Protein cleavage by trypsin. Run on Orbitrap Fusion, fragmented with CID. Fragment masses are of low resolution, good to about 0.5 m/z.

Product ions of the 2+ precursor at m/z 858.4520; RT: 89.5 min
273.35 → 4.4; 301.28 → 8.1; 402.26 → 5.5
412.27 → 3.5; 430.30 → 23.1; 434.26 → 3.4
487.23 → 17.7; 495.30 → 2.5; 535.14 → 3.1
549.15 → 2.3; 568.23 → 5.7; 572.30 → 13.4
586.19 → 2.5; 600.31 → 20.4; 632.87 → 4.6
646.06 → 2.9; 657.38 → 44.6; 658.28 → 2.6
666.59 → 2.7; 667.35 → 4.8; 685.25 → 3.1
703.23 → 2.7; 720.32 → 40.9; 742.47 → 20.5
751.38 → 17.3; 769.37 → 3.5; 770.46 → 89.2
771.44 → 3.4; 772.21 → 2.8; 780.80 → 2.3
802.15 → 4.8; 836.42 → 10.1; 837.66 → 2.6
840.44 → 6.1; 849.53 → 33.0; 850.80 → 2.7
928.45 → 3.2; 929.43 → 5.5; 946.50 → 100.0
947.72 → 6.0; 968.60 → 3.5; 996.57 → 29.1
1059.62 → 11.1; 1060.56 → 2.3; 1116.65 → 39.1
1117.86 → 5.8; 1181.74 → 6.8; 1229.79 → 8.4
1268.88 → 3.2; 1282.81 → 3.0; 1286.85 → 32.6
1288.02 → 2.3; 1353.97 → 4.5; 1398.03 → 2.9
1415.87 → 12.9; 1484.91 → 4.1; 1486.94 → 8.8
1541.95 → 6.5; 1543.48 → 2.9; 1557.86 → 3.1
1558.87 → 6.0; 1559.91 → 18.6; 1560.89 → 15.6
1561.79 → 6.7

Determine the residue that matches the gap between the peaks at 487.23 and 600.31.
The distance between the peaks is 113.08, which fits the residue mass of leucine or isoleucine (L/I), 113.08.

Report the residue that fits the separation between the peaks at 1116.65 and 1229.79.
Observed difference: 113.14. Matching residue: leucine or isoleucine (L/I). Residue mass: 113.08.

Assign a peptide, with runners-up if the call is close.
1. (+229.16)-AEGLGLPEGQTAMGR [99%]

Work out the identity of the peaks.
ion	m/z
a1	273.35
b1	301.28
a2	402.26
b2-H2O	412.27
b2	430.30
y4	434.26
b3	487.23
y5	535.14
a4	572.30
b4	600.31
b5	657.38
b5 isotope	658.28
y7	720.32
a6	742.47
b6	770.46
b6 isotope	771.44
y9-H2O	928.45
y9-NH3	929.43
y9	946.50
a8	968.60
b8	996.57
y10	1059.62
y10 isotope	1060.56
y11	1116.65
b10	1181.74
y12	1229.79
b11	1282.81
y13	1286.85
y13 isotope	1288.02
b12	1353.97
y14	1415.87
b13	1484.91
b14	1541.95

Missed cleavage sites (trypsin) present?
No site was missed.